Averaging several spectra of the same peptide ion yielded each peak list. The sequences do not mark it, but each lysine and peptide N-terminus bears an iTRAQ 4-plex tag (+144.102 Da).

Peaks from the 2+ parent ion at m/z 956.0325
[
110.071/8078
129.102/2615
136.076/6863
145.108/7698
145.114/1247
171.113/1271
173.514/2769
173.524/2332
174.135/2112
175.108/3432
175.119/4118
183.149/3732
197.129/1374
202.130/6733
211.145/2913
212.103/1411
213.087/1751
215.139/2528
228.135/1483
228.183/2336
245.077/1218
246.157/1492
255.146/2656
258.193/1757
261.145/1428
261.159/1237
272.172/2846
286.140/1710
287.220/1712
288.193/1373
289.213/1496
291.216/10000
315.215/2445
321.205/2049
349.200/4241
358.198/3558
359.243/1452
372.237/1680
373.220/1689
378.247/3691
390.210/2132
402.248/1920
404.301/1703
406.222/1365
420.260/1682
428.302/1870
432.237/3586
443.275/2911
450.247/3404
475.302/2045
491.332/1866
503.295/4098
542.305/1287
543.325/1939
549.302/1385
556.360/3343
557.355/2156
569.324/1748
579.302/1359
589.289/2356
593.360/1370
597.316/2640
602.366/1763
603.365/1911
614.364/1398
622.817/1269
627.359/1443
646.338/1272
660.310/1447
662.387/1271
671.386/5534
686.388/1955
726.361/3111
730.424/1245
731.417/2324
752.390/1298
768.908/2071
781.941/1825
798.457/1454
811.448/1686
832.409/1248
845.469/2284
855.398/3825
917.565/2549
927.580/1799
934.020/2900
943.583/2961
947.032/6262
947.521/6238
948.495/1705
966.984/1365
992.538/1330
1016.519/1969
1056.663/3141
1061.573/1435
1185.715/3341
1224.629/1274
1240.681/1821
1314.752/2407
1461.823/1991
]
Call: GFTFEELKGAGLTPR
Confidence: 0.99
Other possibilities: none
Formula: C82[13C]6H139N21[15N]2O24; Monoisotopic mass: 1910.0505 Da; Residues the ladder does not order: G11-L12
Peaks accounted for: 175.119 -> y1, 272.172 -> y2, 373.220 -> y3, 543.325 -> y5, 614.364 -> y6, 671.386 -> y7, 943.583 -> y8, 1056.663 -> y9, 1185.715 -> y10, 593.360 -> y10^2, 1314.752 -> y11, 1461.823 -> y12, 731.417 -> y12^2, 781.941 -> y13^2, 202.130 -> b1, 349.200 -> b2, 450.247 -> b3, 597.316 -> b4, 726.361 -> b5, 855.398 -> b6, 1240.681 -> b8, 255.146 -> y2-NH3, 432.237 -> b3-H2O, 579.302 -> b4-H2O, 811.448 -> b13-H2O^2, 174.135 -> a1, 321.205 -> a2, 569.324 -> a4, 947.032 -> prec-H2O^2, 947.521 -> prec-NH3^2, 145.108 -> tag ion

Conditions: This one is from Plasmodium falciparum. Fragmentation was carried out by HCD.